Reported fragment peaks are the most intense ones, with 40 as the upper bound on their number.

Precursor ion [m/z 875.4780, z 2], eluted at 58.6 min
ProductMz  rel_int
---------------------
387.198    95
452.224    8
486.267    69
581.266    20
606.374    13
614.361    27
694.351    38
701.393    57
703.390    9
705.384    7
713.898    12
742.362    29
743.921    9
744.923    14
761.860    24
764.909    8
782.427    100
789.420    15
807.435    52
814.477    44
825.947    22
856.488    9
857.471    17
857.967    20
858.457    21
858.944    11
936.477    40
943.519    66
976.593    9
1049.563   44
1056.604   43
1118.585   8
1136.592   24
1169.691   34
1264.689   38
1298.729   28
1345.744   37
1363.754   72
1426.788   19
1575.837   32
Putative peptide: VSHQELIELSKVPDR
Match confidence: 99%
Could also be: none in contention
PTMs: none
Mass error: -0.4 ppm
Share of listed intensity explained: 85%
Cleavages seen: 13 of 14
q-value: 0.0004
Order taken from the database: P13-D14
Matched peaks: y13²⁺ at 782.427, y3 at 387.198, b12 at 1363.754, y4 at 486.267, y8 at 943.519, y6 at 701.393, b7 at 807.435, b9 at 1049.563, y7 at 814.477, y9 at 1056.604, b8 at 936.477, b11 at 1264.689, b6 at 694.351, b12-H2O at 1345.744, y10 at 1169.691, b14 at 1575.837, y11 at 1298.729, y5 at 614.361, b10 at 1136.592, y14²⁺ at 825.947, b5 at 581.266, y12 at 1426.788, b7-H2O at 789.420, y12²⁺ at 713.898, b10-H2O at 1118.585, b4 at 452.224, y12-NH3²⁺ at 705.384

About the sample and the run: Chemoautotrophic acid mine drainage biofilms grown in laboratory bioreactors with (15NH4)2SO4 as nitrogen source; whole-cell protein extract digested and analysed by LC-MS/MS on an LTQ Orbitrap Velos with Orbitrap MS2. Recorded for this sample: organism: acid mine drainage microbial community; material: biofilm; time: time point 0; setting: laboratory bioreactor, 40 °C, aerobic. enzyme=trypsin. Instrument: LTQ Orbitrap Velos, CID.